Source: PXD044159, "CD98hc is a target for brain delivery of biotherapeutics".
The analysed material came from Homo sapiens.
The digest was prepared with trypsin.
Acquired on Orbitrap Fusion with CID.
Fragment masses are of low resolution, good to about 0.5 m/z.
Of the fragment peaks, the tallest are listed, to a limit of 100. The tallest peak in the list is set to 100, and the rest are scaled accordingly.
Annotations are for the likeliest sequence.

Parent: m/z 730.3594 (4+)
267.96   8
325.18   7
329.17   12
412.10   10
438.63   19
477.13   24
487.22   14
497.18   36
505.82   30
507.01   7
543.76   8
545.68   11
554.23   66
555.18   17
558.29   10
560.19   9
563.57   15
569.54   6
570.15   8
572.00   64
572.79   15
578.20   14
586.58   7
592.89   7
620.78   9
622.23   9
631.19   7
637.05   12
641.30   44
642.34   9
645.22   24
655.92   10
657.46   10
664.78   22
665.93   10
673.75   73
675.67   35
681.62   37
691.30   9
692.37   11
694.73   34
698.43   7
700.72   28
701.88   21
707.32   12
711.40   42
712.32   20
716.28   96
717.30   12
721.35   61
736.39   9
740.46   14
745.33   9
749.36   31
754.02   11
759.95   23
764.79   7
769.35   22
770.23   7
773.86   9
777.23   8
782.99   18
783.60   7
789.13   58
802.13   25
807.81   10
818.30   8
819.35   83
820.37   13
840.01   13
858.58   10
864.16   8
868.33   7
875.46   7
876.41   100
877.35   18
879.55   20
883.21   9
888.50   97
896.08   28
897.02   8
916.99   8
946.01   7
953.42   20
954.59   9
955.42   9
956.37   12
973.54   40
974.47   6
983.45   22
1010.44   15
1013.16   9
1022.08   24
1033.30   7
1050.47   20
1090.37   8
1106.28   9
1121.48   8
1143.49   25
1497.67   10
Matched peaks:
y3 +GPR: 329.17
y5 +PA: 497.18
y6 +G: 554.23
y7 +S: 641.30
y8 +A: 712.32
y9 +G: 769.35
y11 +PS: 953.42
y11^2+: 477.13
y12 +G: 1010.44
y12^2+: 505.82
y16^2+: 711.40
y18^2+ +GS: 783.60
y19^2+ +P[Oxidation]: 840.01
y20^2+ +P: 888.50
y21^2+ +G: 916.99
y23^2+ +PP[Oxidation]: 1022.08
y24^2+ +G: 1050.47
b4: 578.20
b5 +L: 691.30
b6 +Q: 819.35
b7 +G: 876.41
b10 +PP[Oxidation]G: 1143.49
b14: 1497.67
b14^2+: 749.36
b19^2+: 983.45
y13-NH3: 1121.48
b4-H2O: 560.19
b15-H2O^2+: 789.13
b18-H2O^2+: 946.01
y22^2+ or b8: 973.54
y6 isotope: 555.18
y7 isotope: 642.34
y9 isotope: 770.23
b6 isotope: 820.37
b7 isotope: 877.35
y11 isotope: 954.59
Rank 1: [TMT6plex]-GFSGLQGPP[Oxidation]GPP[Oxidation]GSPGEQGPSGASGPAGPR, 75%; alternatively another sequence or form, 25%
Precursor neutral mass: 2917.408 Da